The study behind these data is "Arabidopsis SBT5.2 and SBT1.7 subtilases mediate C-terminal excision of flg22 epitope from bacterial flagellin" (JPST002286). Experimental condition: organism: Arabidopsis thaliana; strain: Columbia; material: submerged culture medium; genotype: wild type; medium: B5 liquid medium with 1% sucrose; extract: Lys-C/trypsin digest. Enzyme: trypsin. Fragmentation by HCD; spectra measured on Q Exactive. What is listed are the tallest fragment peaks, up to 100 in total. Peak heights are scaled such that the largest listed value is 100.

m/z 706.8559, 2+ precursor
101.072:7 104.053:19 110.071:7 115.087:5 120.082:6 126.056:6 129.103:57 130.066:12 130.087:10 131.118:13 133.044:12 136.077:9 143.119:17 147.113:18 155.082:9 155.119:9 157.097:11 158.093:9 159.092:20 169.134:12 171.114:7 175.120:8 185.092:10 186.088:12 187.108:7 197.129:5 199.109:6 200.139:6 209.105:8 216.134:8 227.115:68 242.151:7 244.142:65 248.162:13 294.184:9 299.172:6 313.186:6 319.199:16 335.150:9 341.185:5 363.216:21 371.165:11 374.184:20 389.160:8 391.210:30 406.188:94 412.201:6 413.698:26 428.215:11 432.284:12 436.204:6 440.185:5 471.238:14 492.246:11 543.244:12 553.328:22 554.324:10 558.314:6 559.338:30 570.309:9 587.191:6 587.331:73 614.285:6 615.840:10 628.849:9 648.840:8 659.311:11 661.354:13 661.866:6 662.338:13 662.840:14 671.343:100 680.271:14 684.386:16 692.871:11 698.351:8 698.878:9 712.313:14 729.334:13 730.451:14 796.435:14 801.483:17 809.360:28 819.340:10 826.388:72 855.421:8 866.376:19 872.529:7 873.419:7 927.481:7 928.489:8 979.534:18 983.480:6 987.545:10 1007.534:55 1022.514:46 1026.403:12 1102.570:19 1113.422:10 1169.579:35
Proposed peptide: SRFPVPPPEC[Carbamidomethyl]RA [0.99]
Modifications: carbamidomethylation on C10 | Chemical formula: C62H97N19O17S | Calculated monoisotopic mass: 1411.7031 Da | Intensity explained: 49% | Bonds covered: 6 of 11 | Measured neutral mass: 1411.697 Da | Order not fixed by the main ion series: S1-R2, P4-V5, P7-E9, C10-R11
Ions assigned: F immonium at 120.082; C(cam) immonium at 133.044; internal PV-CO at 169.134; internal PV at 197.129; b(2)-NH3+ at 227.115; b(2)+ at 244.142; internal PVP at 294.184; a(3)+ at 363.216; b(3)-NH3+ at 374.184; y(3)-NH3+ at 389.160; b(3)+ at 391.210; y(3)+ at 406.188; y(7)++ at 413.698; b(4)-NH3+ at 471.238; a(5)+ at 559.338; b(5)-NH3+ at 570.309; b(5)+ at 587.331; b(11)++ at 662.338; b(11)++ 13C at 662.840; b(6)+ at 684.386; parent-NH3++ at 698.351; y(6)-NH3+ at 712.313; y(6)+ at 729.334; y(7)-NH3+ at 809.360; y(7)+ at 826.388; a(9)+ at 979.534; b(9)+ at 1007.534; y(9)+ at 1022.514; y(10)+ at 1169.579